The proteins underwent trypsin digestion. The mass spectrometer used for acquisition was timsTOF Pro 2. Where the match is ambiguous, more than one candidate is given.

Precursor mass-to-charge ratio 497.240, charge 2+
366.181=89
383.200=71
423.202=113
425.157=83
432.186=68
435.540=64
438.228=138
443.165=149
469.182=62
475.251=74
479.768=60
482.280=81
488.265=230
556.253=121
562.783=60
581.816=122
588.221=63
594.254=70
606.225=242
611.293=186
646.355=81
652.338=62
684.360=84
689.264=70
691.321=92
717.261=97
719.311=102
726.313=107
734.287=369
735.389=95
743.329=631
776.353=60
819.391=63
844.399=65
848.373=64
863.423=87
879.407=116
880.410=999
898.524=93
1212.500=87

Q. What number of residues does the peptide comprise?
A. 7 amino acid residues.

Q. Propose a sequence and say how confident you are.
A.
  IHDW[+3.9949]YQK (confidence 0.90)

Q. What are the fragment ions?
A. b3 = 366.181 | y6-NH3 2+ = 432.186 | y3 = 438.228 | int(HDW[+3.9949]) = 443.165 | b4 = 556.253 | y4-NH3 = 611.293 | a5 = 691.321 | b5 = 719.311 | y5-NH3 = 726.313 | y5 = 743.329 | y6 = 880.410

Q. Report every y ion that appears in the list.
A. y3, y5 and y6.